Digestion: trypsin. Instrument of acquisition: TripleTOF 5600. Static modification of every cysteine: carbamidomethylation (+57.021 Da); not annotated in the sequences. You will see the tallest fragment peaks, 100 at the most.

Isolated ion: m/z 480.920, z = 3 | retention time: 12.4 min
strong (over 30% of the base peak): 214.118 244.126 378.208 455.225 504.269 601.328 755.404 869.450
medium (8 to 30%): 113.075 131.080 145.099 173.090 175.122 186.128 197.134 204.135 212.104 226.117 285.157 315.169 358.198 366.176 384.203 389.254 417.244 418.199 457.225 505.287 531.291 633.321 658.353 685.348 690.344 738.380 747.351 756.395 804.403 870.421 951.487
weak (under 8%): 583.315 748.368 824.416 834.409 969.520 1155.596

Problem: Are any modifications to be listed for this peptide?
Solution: Nope.

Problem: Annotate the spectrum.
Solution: 204.135 -> y2 +GK, 389.254 -> y4 +GK, 504.269 -> y5 +D, 601.328 -> y6 +P, 658.353 -> y7 +G, 755.404 -> y8 +P, 378.208 -> y8²⁺, 869.450 -> y9 +N, 685.348 -> y15²⁺, 244.126 -> y5-NH3²⁺, 583.315 -> y6-H2O, 738.380 -> y8-NH3, 951.487 -> y10-NH3, 633.321 -> y14-NH3²⁺, 212.104 -> b3-H2O, 455.225 -> b6-H2O, 131.080 -> a2, 145.099 -> internal AT-CO, 173.090 -> internal AT, 214.118 -> internal VN, 285.157 -> internal AVN, 315.169 -> internal ATAA, 366.176 -> internal NPGP

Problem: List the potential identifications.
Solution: ASATAAVNPGPDGKGK - 0.99

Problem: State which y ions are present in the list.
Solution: y2, y4, y5, y6, y7, y8, y9 and y15.

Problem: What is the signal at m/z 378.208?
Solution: m/z 378.208 is labelled y8²⁺, which refers to the last 8 residues (PGPDGKGK), charge 2+.

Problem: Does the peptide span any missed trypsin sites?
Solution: 1 found, after K14.

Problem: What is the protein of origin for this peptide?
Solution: Beta-crystallin B1 (CRYBB1, P07318), residues 8 to 23.